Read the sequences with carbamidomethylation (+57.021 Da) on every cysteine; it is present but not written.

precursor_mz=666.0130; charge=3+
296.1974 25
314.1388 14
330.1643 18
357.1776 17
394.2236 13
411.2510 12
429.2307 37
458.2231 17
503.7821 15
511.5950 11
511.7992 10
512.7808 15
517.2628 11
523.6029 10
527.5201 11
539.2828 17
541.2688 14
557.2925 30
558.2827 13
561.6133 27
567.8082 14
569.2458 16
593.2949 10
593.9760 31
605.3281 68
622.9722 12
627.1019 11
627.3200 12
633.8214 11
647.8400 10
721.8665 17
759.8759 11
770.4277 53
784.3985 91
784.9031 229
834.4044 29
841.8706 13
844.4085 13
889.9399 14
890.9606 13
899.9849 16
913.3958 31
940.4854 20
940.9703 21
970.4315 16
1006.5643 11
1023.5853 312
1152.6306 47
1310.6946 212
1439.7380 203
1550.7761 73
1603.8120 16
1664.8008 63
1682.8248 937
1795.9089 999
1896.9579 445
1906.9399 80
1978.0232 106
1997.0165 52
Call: VTIDQETGEPRPYVHVR
Confidence: 0.99
Alternatives: nothing close
Formula: C87H138N26O28 | Calculated mass: 1995.0174 Da | Cleavages seen: 11 of 16 | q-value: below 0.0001 | Residues the ladder does not order: P10-R11, P12-V14, H15-R17
Fragment annotation:
b3-H2O 296.20
TID internal 330.16
IDQ internal 357.18
y3-NH3 394.22
y3 411.25
b4 429.23
TIDQ internal 458.22
y8-NH3 2+ 503.78
b5-H2O 539.28
b5 557.29
y14 3+ 561.61
y9-H2O 2+ 567.81
y10 2+ 605.33
y6 770.43
y13 2+ 784.40
b8 844.41
y15-NH3 2+ 889.94
y8-NH3 1006.56
y8 1023.59
y9 1152.63
y11 1310.69
y12 1439.74
y13-NH3 1550.78
y14-H2O 1664.80
y14 1682.82
y15 1795.91
y16 1896.96

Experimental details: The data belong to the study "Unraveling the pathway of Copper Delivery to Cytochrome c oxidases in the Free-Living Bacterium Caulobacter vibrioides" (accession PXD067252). Taxonomy: Caulobacter vibrioides NA1000. Experimental condition: strain: NA1000; material: whole cells. The sample was digested using trypsin. Measurements were performed with timsTOF Pro as the instrument.